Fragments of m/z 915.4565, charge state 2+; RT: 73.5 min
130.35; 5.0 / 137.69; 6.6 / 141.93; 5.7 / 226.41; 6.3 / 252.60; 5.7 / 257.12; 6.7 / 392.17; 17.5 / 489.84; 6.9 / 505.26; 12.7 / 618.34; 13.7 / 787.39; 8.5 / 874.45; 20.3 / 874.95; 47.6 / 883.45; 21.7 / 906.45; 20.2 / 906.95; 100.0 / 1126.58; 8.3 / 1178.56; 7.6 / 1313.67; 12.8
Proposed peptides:
- QQLM[Oxidation]STHEQILIC[Carbamidomethyl]GR | 90%
Calculated mass: 1828.8924 Da | Measured neutral mass: 1828.898 Da
Annotated peaks: precursor-NH3 2+ 906.95 | precursor-CH4SO 2+ 883.45 | precursor-H2O 2+ 906.45 | y3 392.17 | y5 618.34 | y11 1313.67 | y4 505.26 | y13 2+ 787.39 | b2 257.12

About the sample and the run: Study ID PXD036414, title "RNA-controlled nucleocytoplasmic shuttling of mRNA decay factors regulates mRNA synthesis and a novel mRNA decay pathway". Taxon: Saccharomyces cerevisiae. Protease: trypsin. Mass spectrometer: Q Exactive. Fragmentation method: HCD.